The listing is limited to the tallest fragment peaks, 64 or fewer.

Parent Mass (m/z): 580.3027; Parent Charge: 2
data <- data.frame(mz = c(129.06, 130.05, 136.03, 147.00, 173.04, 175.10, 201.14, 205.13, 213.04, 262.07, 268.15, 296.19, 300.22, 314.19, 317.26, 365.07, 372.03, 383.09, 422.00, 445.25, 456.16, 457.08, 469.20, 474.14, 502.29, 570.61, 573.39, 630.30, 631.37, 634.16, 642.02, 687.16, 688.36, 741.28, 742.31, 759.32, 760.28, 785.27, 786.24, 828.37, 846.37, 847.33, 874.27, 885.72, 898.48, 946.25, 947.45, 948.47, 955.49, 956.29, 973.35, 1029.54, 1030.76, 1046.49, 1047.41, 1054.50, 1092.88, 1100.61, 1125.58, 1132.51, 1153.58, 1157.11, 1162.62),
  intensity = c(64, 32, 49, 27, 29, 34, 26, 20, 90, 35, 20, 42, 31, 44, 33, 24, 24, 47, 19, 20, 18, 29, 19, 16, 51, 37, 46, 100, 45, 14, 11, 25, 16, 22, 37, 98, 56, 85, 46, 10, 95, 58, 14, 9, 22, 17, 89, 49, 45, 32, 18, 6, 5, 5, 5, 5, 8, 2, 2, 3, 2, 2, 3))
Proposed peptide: [Acetyl]-AVTSEGAGGAGLK (almost certain, 99%)
Elemental formula: C48H82N14O19 | Neutral mass: 1158.591 Da
Identified fragments: 147.00 y1 +K, 317.26 y3 +GL, 445.25 y5 +GA, 502.29 y6 +G, 573.39 y7 +A, 630.30 y8 +G, 759.32 y9 +E, 846.37 y10 +S, 947.45 y11 +T, 474.14 y11 2+, 1046.49 y12 +V, 213.04 b2 +[Acetyl]-AV, 314.19 b3 +T, 129.06 y1-H2O, 741.28 y9-H2O, 828.37 y10-H2O, 1029.54 y12-NH3, 296.19 b3-H2O, 383.09 b4-H2O, 631.37 y8 isotope, 760.28 y9 isotope, 847.33 y10 isotope, 948.47 y11 isotope

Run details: Sample organism: Xenopus laevis. Experimental condition: material: egg extract; extract: biotinylated H3.3 N-terminal tail peptide pull-down, streptavidin beads. For digestion, trypsin was used. Mass spectrometer Orbitrap Fusion, fragmentation HCD. Fragment tolerance: 0.5 m/z.